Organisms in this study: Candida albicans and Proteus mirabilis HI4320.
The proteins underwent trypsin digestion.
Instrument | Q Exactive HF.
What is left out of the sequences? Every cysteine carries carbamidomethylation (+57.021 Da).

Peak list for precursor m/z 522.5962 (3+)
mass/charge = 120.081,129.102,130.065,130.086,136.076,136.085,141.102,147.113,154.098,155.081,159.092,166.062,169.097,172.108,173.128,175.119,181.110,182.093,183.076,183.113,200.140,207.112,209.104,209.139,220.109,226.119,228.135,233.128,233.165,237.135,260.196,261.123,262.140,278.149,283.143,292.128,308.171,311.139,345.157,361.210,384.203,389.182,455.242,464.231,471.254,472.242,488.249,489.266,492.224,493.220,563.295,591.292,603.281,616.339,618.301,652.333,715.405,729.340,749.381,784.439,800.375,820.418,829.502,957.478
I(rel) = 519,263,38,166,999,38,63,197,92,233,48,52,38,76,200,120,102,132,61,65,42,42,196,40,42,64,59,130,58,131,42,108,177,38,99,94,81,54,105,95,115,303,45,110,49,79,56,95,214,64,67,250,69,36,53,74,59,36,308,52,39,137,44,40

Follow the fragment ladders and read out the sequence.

The precursor at m/z 522.5962 with charge 3+ has a neutral mass of 1564.767 Da.

From a start of water plus a proton (19.018), the y ions read from the C-terminal end:
y1 147.113: +128.095 = K
y2 262.140: +115.027 = D
y3 361.210: +99.070 = V
y4 489.266: +128.056 = Q
y5 652.333: +163.067 = Y
y6 749.381: +97.048 = P
y7 820.418: +71.037 = A
y8 957.478: +137.060 = H
Remainder from the last y ion to MH+: 608.30 = a gap, not read here

That gives [608.30]HAPYQVDK; these steps do not settle the rest.

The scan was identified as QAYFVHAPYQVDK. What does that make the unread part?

608.30 = QAYFV (calculated 608.296)
The whole peptide comes to 1564.767 Da, against 1564.767 measured.

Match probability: 0.99
Assigned peaks: 147.113 (y1), 262.140 (y2), 361.210 (y3), 181.110 (y3(2+)), 489.266 (y4), 652.333 (y5), 749.381 (y6), 820.418 (y7), 957.478 (y8), 129.102 (y1-H2O), 130.086 (y1-NH3), 471.254 (y4-H2O), 472.242 (y4-NH3), 182.093 (b2-H2O), 183.076 (b2-NH3), 345.157 (b3-H2O), 492.224 (b4-H2O), 591.292 (b5-H2O), 729.340 (b6-NH3), 800.375 (b7-NH3), 172.108 (a2), 141.102 (int. AP-CO), 169.097 (int. AP), 200.140 (int. QV-CO), 209.104 (int. HA), 209.139 (int. VH-CO), 228.135 (int. QV), 233.128 (int. PY-CO), 237.135 (int. VH), 261.123 (int. PY), 283.143 (int. YF-CO), 292.128 (int. YQ), 308.171 (int. VHA), 311.139 (int. YF), 384.203 (int. FVH), 389.182 (int. PYQ), 455.242 (int. FVHA), 488.249 (int. PYQV), 120.081 (imm. F), 136.076 (imm. Y)